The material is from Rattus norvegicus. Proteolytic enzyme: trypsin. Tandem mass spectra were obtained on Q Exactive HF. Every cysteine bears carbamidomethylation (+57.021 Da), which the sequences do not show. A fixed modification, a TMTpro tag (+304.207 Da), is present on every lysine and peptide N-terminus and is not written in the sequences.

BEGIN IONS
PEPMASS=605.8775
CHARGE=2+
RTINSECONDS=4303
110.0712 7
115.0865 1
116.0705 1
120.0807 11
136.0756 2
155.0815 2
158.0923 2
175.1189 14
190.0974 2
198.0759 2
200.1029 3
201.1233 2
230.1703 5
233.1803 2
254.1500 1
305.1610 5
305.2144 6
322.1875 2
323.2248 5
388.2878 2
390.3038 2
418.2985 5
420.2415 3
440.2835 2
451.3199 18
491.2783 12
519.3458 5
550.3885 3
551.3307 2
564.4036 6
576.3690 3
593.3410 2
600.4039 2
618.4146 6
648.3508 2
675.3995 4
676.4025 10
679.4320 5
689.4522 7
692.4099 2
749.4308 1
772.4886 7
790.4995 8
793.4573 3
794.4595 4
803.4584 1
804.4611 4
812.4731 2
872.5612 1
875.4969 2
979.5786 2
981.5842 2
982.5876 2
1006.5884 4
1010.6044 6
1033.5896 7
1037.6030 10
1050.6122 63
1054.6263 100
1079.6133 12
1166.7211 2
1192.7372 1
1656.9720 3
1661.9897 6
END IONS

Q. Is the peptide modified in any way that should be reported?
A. No modification to report.

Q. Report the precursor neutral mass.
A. That works out to 1209.740 Da: (m/z − 1.00728) × 2.

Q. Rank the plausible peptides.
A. LTVATVFR 0.99

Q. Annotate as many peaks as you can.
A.
* 120.0807 = F immonium
* 158.0923 = y1-NH3
* 175.1189 = y1
* 305.1610 = y2-NH3
* 305.2144 = whole tag
* 322.1875 = y2
* 390.3038 = a1
* 418.2985 = b1
* 519.3458 = b2
* 593.3410 = y5
* 600.4039 = b3-H2O
* 618.4146 = b3
* 689.4522 = b4
* 692.4099 = y6
* 772.4886 = b5-H2O
* 790.4995 = b5
* 793.4573 = y7